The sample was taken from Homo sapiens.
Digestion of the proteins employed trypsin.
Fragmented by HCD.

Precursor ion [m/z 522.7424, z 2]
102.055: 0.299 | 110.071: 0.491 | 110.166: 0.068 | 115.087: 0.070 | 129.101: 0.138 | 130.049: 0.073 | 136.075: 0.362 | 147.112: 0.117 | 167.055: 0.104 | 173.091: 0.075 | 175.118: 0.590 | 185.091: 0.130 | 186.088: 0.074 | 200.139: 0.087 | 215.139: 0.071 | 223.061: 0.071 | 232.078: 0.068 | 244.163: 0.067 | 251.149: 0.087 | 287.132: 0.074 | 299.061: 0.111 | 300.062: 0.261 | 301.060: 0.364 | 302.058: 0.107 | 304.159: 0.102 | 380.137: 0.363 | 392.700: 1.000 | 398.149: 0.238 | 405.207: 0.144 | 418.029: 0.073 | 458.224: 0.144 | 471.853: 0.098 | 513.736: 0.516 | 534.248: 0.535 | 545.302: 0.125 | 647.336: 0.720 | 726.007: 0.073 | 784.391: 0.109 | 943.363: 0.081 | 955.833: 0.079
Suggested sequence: EMHIETER (0.99)
Mods: none | Intensity explained: 65% | Bonds covered: 7 of 7 | Protein's organism: Homo sapiens | Residues whose order the peaks leave open: none
Ion assignments:
ion	m/z
a1	102.06
immonium H	110.07
y1	175.12
internal-HI	251.15
y2-NH3	287.13
y2	304.16
b3-H2O	380.14
y6 2+	392.70
b3	398.15
y3	405.21
y7 2+	458.22
p-H2O 2+	513.74
y4	534.25
y5	647.34
y6	784.39